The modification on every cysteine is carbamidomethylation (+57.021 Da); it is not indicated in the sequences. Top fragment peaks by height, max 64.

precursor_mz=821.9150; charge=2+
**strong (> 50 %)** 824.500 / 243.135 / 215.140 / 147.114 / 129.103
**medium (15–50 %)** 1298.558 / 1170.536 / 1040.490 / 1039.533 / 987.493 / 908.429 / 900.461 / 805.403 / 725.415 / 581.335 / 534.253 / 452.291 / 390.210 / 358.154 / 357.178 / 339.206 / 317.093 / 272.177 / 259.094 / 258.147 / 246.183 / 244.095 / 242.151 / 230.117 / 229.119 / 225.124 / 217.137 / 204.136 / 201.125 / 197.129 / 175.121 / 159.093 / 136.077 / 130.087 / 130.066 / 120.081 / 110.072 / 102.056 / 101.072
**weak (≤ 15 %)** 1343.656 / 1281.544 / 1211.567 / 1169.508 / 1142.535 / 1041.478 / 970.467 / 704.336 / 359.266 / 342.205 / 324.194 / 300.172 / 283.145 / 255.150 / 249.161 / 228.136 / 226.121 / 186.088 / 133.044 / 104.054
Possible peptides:
  WLDQLSPVNSNGGQK	90%
Modifications: none
Chemical formula: C71H111N21O24
Calculated mass: 1641.8111 Da
Explained intensity: 27%
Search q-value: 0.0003
Protein's organism: Candida albicans
Precursor neutral mass: 1641.815 Da
Peak labels: 101.072 Imm-Q, 129.103 y_1-H2O, 130.087 y_1-NH3, 147.114 y_1, 159.093 Imm-W, 258.147 y_2-NH3, 272.177 a_2, 300.172 b_2, 704.336 y_7, 900.461 y_9, 970.467 y_10-NH3, 987.493 y_10, 1343.656 y_13

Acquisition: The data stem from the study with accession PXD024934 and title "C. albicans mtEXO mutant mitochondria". Organism of origin: Candida albicans. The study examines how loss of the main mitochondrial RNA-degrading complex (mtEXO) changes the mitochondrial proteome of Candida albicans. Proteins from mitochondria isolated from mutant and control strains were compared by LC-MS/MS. Sample details: material: isolated mitochondria; extract: FASP trypsin digest. Digest: trypsin. How were the spectra acquired? On LTQ Orbitrap Elite, using HCD.